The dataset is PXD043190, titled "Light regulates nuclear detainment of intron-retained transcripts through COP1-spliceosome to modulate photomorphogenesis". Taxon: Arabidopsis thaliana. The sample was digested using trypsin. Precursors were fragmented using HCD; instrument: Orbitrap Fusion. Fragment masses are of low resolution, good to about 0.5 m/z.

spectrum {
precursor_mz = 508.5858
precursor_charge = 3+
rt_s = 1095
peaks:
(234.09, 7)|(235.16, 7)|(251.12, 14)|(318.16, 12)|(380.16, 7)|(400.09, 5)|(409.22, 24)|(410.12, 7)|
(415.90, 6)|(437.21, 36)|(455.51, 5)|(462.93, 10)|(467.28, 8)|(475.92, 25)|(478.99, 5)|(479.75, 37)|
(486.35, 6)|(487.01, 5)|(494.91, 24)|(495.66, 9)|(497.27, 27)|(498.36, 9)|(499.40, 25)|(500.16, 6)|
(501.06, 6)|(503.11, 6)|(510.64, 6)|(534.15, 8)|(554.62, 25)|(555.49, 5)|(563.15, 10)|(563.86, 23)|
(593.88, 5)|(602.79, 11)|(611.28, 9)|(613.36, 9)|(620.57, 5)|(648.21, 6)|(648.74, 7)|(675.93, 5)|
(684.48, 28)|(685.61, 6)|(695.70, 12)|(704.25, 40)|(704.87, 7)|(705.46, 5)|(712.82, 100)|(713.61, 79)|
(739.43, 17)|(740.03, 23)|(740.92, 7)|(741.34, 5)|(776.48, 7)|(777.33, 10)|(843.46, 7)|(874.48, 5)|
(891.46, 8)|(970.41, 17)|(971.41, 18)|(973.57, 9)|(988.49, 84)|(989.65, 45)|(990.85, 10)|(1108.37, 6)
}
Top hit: VGELHPDKNSENGK, probability 99%
Chemical formula: C63H102N20O24; Calculated monoisotopic mass: 1522.7376 Da; Matched intensity: 41%; Backbone bonds with an ion: 9 of 13; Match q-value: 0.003; Neutral mass: 1522.736 Da; Order taken from the database: E3-L4, S10-E11, N12-K14
Ions assigned:
| m/z | ion |
|---|---|
| 318.16 | y3 |
| 437.21 | y8-H2O++ |
| 475.92 | y13+++ |
| 494.91 | y9++ |
| 495.66 | b9++ |
| 534.15 | y5 |
| 563.15 | y10++ |
| 648.21 | y6 |
| 684.48 | y12++ |
| 712.82 | y13++ |
| 776.48 | y7 |
| 891.46 | y8 |
| 971.41 | y9-NH3 |
| 988.49 | y9 |
| 989.65 | y9 isotope |